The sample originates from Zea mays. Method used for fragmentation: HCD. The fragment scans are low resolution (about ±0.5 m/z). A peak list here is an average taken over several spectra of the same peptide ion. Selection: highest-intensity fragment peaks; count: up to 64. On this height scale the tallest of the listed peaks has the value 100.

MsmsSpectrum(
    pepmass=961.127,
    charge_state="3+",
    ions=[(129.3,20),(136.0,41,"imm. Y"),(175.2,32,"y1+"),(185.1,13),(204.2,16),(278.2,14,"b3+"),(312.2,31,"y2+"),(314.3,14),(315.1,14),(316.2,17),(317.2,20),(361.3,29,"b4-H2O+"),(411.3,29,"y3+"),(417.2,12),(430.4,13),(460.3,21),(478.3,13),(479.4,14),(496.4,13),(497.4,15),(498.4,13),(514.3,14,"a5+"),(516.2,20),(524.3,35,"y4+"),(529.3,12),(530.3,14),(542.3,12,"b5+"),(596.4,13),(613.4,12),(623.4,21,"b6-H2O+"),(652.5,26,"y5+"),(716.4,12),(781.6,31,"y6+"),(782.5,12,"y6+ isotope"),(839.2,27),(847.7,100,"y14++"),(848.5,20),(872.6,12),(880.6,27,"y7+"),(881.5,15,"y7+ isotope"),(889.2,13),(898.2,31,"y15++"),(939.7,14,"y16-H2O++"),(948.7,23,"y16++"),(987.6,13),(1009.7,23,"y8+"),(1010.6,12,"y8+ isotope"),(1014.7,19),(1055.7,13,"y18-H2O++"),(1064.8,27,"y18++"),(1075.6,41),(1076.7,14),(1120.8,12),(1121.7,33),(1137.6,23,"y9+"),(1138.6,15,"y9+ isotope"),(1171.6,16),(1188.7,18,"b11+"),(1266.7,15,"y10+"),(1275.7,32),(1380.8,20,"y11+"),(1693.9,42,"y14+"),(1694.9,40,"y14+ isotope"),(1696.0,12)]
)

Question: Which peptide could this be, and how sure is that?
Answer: YGGTYVLTMTTPSENEQEVEQLVHR
Posterior probability: 99%